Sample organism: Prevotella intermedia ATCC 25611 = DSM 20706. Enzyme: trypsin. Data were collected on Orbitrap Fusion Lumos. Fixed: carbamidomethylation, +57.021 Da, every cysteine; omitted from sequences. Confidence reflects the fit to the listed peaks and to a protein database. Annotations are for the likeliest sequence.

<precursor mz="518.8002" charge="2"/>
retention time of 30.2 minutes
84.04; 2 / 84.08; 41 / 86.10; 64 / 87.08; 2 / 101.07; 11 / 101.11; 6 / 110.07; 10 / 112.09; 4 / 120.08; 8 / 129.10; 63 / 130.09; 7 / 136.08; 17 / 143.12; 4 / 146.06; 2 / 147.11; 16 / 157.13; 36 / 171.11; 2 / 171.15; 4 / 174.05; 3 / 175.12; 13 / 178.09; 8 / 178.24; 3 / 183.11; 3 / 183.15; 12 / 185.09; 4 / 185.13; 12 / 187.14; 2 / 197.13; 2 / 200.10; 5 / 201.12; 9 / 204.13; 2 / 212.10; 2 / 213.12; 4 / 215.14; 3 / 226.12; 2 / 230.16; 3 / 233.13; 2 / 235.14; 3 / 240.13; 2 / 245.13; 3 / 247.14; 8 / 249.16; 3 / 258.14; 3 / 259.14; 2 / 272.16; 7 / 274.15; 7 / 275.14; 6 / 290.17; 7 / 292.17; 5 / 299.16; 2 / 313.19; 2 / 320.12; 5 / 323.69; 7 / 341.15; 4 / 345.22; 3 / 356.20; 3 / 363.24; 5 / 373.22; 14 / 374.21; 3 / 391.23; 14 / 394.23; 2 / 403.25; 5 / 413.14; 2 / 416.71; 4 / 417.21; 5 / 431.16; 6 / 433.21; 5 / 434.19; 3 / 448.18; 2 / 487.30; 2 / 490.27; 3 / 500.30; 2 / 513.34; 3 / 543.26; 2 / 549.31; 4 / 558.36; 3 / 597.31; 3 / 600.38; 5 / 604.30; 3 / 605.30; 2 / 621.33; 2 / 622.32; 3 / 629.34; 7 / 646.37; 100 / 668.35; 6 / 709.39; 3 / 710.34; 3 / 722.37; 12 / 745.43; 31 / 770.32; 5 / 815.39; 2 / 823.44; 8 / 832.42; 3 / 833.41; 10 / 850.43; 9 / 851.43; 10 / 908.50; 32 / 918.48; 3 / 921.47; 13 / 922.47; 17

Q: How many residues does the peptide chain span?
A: The peptide has 8 residues.

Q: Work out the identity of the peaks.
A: 175.12 y1; 549.31 y4; 646.37 y5; 323.69 y5++; 745.43 y6; 373.22 y6++; 908.50 y7; 292.17 b2; 391.23 b3; 629.34 y5-NH3; 274.15 b2-H2O; 275.14 b2-NH3; 374.21 b3-NH3; 101.11 a1; 363.24 a3; 84.08 imm. K-NH3; 86.10 imm. L/I; 112.09 imm. R-NH3; 120.08 imm. F; 136.08 imm. Y

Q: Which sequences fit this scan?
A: KYVPFLNR [99%]

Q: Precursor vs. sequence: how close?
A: Calc. m/z 518.8006, error -0.7 ppm.

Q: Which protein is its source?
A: GTP pyrophosphokinase (CTM50_06790, A0A2D3NBN9), residues 584 to 591; number of other genes with the same peptide: 12.